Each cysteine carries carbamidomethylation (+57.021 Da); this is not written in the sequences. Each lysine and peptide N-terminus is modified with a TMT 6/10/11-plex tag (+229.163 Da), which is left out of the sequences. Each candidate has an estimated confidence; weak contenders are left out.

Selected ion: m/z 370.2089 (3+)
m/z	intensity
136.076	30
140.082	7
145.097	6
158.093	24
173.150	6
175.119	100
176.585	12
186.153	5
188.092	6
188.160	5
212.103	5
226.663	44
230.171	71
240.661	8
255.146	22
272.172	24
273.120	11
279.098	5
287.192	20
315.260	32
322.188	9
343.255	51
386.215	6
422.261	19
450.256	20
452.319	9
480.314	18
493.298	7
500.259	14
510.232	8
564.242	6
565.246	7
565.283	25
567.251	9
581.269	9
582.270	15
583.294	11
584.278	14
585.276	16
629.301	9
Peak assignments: 175.12 -> y1+ | 272.17 -> y2+ | 386.22 -> y3+ | 500.26 -> y4+ | 629.30 -> y5+ | 343.26 -> b1+ | 480.31 -> b2+ | 240.66 -> b2++ | 158.09 -> y1-NH3+ | 255.15 -> y2-NH3+ | 315.26 -> a1+ | 452.32 -> a2+ | 212.10 -> internal NP | 230.17 -> tag ion
Top candidate: LHENNPR - 0.90
Molecular formula: C44[13C]4H78N15[15N]O14 | Theoretical neutral mass: 1107.5988 Da | Error: +5.5 ppm | Matched intensity: 54% | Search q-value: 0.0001 | Source protein: Protein S100-A9 (S100a9, P31725) | Residues: 95-101 | Species: Mus musculus

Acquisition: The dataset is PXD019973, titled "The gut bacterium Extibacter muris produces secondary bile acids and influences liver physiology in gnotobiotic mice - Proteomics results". The sample originates from Mus musculus. Experimental condition: material: liver. The protein sample was treated with trypsin for digestion. Spectrometer: Q Exactive HF.